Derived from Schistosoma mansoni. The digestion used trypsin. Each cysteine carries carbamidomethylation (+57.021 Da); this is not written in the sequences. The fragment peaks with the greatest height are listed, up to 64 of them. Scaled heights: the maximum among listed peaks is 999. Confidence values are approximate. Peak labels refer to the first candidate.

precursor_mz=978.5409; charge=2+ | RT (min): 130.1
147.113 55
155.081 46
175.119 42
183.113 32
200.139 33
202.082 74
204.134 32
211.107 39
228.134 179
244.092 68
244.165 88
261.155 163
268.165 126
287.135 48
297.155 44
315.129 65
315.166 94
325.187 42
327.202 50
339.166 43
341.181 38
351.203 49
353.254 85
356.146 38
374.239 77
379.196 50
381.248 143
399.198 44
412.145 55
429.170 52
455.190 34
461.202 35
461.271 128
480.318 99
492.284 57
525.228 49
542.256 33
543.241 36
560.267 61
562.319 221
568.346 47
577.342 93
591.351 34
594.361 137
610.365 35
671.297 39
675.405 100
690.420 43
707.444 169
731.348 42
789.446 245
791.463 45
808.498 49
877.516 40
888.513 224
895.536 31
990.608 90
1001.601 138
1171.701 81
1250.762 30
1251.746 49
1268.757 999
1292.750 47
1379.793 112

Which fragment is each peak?
| m/z | ion |
|---|---|
| 147.113 | y1 |
| 155.081 | PG internal |
| 200.139 | a2 |
| 202.082 | NS internal |
| 204.134 | y2 |
| 211.107 | b2-NH3 |
| 228.134 | b2 |
| 261.155 | y3 |
| 268.165 | PGL internal |
| 287.135 | SAQ internal |
| 297.155 | b3-H2O |
| 315.166 | b3 |
| 327.202 | IVN internal |
| 374.239 | y4 |
| 381.248 | PGLI internal |
| 461.271 | y5 |
| 480.318 | PGLIV internal |
| 542.256 | b6-H2O |
| 543.241 | b6-NH3 |
| 560.267 | b6 |
| 562.319 | y6 |
| 594.361 | PGLIVN internal |
| 671.297 | b7-NH3 |
| 675.405 | y7 |
| 789.446 | y8 |
| 888.513 | y9 |
| 1001.601 | y10 |
| 1171.701 | y12 |
| 1268.757 | y13 |
| 1379.793 | y14-NH3 |

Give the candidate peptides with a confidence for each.
LNSSSAQPGLIVNITSIGGK [99%]

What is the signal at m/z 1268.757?
That peak, m/z 1268.757, is y13: the last 13 residues (PGLIVNITSIGGK), charge 1+.

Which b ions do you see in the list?
b2, b3 and b6.

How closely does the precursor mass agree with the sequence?
From the calculated m/z, 978.5417, an error of -0.8 ppm follows.